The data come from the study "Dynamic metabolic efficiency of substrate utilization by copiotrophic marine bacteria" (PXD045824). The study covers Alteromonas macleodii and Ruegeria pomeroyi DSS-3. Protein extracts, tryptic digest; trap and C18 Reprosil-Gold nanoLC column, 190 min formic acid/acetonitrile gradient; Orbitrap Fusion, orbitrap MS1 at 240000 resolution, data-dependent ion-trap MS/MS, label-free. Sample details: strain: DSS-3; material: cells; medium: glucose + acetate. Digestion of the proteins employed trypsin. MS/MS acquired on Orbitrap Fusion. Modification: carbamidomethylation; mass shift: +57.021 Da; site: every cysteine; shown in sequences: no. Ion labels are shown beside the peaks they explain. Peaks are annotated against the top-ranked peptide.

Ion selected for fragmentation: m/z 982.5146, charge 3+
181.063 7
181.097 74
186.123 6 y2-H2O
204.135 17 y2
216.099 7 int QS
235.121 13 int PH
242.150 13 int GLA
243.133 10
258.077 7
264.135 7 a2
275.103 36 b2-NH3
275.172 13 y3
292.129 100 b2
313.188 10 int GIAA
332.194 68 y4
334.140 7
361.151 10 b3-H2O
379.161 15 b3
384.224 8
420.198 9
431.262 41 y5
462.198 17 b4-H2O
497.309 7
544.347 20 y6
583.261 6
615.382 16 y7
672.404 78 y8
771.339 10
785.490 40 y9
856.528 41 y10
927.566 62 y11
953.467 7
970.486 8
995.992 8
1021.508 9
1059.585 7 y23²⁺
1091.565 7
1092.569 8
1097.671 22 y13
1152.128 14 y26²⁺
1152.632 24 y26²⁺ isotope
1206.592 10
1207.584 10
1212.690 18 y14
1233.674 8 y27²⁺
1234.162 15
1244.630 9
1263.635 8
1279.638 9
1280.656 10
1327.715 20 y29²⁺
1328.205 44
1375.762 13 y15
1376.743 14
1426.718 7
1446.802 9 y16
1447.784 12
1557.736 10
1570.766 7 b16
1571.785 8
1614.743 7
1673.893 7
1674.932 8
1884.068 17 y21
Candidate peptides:
1) YQSTYGGAPHPIGGLAYDGIAAIGALVGAGK: 99%
Modified residues: none
Formula: C134H205N35O40
Calculated mass: 2944.5083 Da
Matched intensity: 68%
Backbone bonds with an ion: 20 of 30
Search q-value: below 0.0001